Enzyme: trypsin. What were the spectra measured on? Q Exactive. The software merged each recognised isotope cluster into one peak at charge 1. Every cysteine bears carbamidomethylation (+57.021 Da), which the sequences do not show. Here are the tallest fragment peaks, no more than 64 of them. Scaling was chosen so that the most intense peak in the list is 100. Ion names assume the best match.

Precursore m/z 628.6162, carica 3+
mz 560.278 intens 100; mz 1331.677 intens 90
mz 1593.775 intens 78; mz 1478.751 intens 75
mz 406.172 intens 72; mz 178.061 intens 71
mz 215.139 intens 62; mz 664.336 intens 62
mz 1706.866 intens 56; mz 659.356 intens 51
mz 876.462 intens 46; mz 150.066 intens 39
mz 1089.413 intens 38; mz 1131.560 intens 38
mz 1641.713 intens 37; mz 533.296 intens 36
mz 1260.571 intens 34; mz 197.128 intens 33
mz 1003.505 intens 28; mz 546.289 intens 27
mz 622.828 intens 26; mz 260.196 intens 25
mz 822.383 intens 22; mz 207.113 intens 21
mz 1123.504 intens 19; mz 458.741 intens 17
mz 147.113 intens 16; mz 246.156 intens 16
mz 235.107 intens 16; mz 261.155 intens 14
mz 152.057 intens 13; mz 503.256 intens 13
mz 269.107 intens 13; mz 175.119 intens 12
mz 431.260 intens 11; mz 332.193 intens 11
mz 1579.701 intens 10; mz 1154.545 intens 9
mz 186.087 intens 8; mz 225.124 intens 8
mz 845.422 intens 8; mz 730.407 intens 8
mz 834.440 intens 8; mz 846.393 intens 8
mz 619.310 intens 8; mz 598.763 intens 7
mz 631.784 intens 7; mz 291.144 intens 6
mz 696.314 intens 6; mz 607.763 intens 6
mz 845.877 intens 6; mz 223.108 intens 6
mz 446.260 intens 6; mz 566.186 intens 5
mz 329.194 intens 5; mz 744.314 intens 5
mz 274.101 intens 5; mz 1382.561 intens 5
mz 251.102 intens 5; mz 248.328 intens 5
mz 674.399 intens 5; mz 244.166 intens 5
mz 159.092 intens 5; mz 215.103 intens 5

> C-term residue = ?
K, lysine.

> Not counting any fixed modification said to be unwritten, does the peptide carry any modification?
No reportable modification.

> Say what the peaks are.
147.113 = y1+, 260.196 = y2+, 446.260 = y4+, 533.296 = y5+, 664.336 = y6+, 834.440 = y8+, 1123.504 = y10+, 1260.571 = y11+, 696.314 = y12++, 1641.713 = y14+, 225.124 = b2-H2O+, 1089.413 = b9-H2O+, 215.139 = a2+, 274.101 = internal SGE

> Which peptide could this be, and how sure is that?
ELSYMHCEGIMSGELK [99%]

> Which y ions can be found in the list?
y1, y2, y4, y5, y6, y8, y10, y11, y12 and y14.

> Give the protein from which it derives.
glutamine--fructose-6-phosphate transaminase (isomerizing) (gfat-1, Q19130), residues 604 to 619; the same sequence is also encoded elsewhere (other genes: 1).

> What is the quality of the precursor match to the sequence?
Calc. m/z 628.6161, error +0.2 ppm.

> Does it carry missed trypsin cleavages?
None.